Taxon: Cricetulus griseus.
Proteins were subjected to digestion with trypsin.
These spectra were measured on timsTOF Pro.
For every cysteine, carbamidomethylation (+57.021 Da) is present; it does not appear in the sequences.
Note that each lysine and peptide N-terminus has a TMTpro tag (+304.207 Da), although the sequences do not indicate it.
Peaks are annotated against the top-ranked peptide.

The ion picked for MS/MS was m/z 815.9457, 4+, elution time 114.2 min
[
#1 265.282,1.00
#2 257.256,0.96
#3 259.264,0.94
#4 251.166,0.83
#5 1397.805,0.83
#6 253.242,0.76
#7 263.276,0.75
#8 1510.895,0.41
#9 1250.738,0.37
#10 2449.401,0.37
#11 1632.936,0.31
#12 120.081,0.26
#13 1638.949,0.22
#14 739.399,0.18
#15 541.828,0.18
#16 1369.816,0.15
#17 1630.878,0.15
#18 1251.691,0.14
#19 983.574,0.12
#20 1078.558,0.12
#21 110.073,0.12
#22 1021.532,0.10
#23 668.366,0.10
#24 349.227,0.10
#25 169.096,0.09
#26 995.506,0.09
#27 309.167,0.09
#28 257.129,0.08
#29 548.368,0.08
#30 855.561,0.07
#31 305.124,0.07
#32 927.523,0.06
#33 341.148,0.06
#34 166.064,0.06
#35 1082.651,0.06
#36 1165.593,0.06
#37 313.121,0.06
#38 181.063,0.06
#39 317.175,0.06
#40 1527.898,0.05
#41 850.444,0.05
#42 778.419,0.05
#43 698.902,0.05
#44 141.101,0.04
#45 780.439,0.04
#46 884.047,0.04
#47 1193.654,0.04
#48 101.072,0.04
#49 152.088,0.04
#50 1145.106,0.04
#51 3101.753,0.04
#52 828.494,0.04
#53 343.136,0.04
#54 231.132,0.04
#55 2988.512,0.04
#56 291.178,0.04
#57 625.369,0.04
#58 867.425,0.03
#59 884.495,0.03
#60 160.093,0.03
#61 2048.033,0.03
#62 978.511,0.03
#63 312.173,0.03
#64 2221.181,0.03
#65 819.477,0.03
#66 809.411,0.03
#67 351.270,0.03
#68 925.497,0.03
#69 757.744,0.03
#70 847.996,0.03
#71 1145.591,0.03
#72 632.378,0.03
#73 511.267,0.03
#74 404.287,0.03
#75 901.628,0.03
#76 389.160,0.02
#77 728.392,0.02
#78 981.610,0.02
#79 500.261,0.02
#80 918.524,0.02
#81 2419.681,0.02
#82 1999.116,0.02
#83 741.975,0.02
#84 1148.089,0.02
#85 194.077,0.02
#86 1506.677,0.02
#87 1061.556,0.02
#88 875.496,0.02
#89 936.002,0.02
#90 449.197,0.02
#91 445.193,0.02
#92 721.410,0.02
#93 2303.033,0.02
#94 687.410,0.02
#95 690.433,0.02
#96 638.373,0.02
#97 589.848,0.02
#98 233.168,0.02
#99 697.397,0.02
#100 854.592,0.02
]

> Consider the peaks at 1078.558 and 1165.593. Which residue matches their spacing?
Observed 87.035, residue mass 87.032, matched to serine (S).

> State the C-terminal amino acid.
R = arginine.

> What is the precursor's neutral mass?
3259.754 Da [(m/z − 1.00728) × 4].

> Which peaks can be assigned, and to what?
mz,ion
101.072,immonium Q
110.073,immonium H
120.081,immonium F
312.173,y2
511.267,y9^2
541.828,b4^2
668.366,y5
739.399,y6
875.496,b10-NH3^2
918.524,b11-H2O^2
927.523,b11^2
983.574,b3
1021.532,y9
1078.558,y10
1082.651,b4
1165.593,y11
1250.738,b6
1369.816,a7
1397.805,b7
1510.895,b8
1638.949,b9

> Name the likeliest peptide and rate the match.
MKDVPAFLQQSQNSGPGQAAVWHR
ID confidence: fairly high
Lower-ranked matches: none in contention

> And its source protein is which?
26S proteasome non-ATPase regulatory subunit 13 (Psmd13, A0A098KXC9), residues 1 to 24; number of other genes with the same peptide: 1.

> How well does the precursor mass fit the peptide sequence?
Calculated m/z 815.9365 implies an error of +11.2 ppm.